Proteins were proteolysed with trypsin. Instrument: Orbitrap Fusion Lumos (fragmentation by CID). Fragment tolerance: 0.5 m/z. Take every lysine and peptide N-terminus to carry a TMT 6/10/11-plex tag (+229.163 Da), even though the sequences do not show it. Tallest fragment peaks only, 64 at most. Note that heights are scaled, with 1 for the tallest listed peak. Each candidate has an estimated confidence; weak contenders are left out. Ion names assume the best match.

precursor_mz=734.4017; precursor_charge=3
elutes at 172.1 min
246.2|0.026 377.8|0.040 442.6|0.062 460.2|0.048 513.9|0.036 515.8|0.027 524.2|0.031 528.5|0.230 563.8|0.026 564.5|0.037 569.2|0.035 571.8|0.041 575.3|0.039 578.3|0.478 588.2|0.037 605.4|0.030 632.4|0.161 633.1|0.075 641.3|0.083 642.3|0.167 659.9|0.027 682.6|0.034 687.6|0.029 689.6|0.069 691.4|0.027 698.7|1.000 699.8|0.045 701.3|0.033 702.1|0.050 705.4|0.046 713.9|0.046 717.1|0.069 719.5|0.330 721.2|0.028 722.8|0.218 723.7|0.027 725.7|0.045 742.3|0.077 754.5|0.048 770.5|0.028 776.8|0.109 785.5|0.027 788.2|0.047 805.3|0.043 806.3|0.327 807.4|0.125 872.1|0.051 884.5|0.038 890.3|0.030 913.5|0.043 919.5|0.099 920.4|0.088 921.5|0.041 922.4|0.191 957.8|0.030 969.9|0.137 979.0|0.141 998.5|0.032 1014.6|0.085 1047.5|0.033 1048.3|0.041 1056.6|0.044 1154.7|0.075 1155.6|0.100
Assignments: 246.2 = y(2) | 528.5 = b(8)++ | 575.3 = y(5) | 632.4 = y(6) | 641.3 = b(4) | 642.3 = b(10)++ | 659.9 = y(13)++ | 698.7 = b(11)++ | 701.3 = y(7)-H2O | 719.5 = y(7) | 754.5 = b(5) | 776.8 = b(13)-H2O++ | 785.5 = b(13)++ | 806.3 = y(8) | 807.4 = y(8) M+1 | 919.5 = y(9) | 922.4 = b(16)++ | 979.0 = b(17)++ | 998.5 = b(7) | 1047.5 = y(10) | 1154.7 = b(9)
Peptide call: AIVQLEDGVQISSGDTLAR - confident
Modifications: only the fixed ones
Theoretical neutral mass: 2200.1902 Da
Mass error: -3.2 ppm
Intensity explained: 55%
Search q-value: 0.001
Observed mass: 2200.183 Da
Order taken from the database: A1-Q4, D15-T16, A18-R19